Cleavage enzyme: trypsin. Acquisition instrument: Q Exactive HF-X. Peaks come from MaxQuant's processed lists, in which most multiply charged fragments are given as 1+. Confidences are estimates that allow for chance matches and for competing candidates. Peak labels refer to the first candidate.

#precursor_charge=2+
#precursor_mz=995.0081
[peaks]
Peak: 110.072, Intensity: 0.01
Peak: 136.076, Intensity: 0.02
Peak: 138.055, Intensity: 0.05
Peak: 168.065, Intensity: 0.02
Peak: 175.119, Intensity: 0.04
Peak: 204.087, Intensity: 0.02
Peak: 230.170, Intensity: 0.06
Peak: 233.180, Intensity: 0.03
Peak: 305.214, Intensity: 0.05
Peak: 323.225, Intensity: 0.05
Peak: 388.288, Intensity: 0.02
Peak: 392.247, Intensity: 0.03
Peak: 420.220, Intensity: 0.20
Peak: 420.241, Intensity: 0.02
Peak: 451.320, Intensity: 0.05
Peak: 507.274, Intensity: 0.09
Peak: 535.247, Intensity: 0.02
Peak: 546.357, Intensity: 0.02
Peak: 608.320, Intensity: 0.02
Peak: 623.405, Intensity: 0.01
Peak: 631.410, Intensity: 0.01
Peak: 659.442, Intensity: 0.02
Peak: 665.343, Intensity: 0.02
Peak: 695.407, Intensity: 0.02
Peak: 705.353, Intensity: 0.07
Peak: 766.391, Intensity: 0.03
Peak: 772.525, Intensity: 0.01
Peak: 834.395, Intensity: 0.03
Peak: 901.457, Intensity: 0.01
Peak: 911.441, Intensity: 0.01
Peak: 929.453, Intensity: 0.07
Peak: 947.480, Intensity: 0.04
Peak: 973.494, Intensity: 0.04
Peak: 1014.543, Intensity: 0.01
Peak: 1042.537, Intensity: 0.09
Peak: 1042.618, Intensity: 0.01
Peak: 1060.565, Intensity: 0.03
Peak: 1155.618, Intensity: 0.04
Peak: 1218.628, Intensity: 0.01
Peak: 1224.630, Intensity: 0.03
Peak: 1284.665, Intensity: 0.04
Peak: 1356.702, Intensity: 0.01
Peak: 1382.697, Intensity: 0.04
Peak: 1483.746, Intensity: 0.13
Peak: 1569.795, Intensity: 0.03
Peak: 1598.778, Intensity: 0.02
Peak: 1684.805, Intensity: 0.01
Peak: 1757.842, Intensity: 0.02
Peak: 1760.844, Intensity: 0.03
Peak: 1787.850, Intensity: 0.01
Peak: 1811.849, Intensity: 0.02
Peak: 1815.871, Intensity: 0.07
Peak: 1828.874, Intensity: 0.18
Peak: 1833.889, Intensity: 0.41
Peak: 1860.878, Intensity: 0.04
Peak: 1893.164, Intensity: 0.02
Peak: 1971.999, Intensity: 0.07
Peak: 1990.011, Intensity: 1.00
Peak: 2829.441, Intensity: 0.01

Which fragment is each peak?
420.220 (y4), 507.274 (b2), 1042.537 (b7), 705.353 (y7), 929.453 (b6), 305.214 (tag ion), 1155.618 (b8), 1284.665 (b9), 175.119 (y1), 947.480 (y9), 392.247 (b1), 766.391 (b5), 834.395 (y8), 1060.565 (y10), 1569.795 (b12), 608.320 (b3), 535.247 (y5), 136.076 (imm. Y), 665.343 (b4), 1014.543 (a7), 901.457 (a6), 911.441 (b6-H2O)

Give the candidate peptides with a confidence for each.
- (tmtpro)-SDTGTYIIEAVN(deam)TSGR	high, 99%

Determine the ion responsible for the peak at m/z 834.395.
For m/z 834.395, the assignment is y8: the last 8 residues (EAVNTSGR), charge 1+.

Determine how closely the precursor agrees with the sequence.
From the calculated m/z, 995.0084, an error of -0.3 ppm follows.